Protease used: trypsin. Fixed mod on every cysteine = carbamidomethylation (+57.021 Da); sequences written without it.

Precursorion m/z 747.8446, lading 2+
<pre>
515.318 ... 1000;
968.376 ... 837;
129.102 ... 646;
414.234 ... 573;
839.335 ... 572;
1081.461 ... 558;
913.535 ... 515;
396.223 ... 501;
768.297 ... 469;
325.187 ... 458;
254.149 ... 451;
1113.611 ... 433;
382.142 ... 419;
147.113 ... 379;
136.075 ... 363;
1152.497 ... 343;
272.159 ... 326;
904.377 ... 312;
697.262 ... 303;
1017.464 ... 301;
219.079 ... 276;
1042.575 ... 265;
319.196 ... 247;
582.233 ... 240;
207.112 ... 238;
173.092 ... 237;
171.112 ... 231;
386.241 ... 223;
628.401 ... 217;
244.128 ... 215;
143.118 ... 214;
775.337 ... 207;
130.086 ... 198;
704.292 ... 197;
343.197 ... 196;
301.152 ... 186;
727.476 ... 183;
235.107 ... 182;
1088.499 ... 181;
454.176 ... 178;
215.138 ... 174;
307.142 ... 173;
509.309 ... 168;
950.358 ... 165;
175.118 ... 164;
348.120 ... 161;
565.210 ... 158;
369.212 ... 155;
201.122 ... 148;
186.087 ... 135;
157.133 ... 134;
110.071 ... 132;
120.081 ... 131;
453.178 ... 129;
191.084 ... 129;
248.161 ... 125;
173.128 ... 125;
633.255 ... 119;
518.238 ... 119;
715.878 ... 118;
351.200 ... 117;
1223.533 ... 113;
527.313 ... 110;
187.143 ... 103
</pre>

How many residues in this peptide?
The peptide is 14 residues long.

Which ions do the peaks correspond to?
y1 +K 147.11 | y2 +C 307.14 | y3 +M(ox) 454.18 | y4 +Q 582.23 | y5 +D 697.26 | y6 +A 768.30 | y7 +A 839.34 | y8 +E 968.38 | y9 +I 1081.46 | y10 +A 1152.50 | y11 +A 1223.53 | b2 +GL 171.11 | b3 +T 272.16 | b4 +A 343.20 | b5 +A 414.23 | b6 +I 527.31 | y1-H2O 129.10 | y1-NH3 130.09 | y4-CH4SO 518.24 | y4-NH3 565.21 | y7-CH4SO 775.34 | y8-CH4SO 904.38 | y8-H2O 950.36 | y9-CH4SO 1017.46 | y10-CH4SO 1088.50 | b3-H2O 254.15 | b4-H2O 325.19 | b5-H2O 396.22 | b6-H2O 509.31 | a2 143.12 | a5 386.24 | int TA 173.09 | int LT-CO 187.14 | int LT 215.14 | int TAA 244.13

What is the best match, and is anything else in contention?
1. GLTAAIEAADQM(ox)CK | 90%

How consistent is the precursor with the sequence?
That is an error of -7.2 ppm, since the calculated m/z is 747.8500.

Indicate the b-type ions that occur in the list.
b2, b3, b4, b5 and b6.

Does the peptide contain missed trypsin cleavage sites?
Count: 0.

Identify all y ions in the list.
y1, y2, y3, y4, y5, y6, y7, y8, y9, y10 and y11.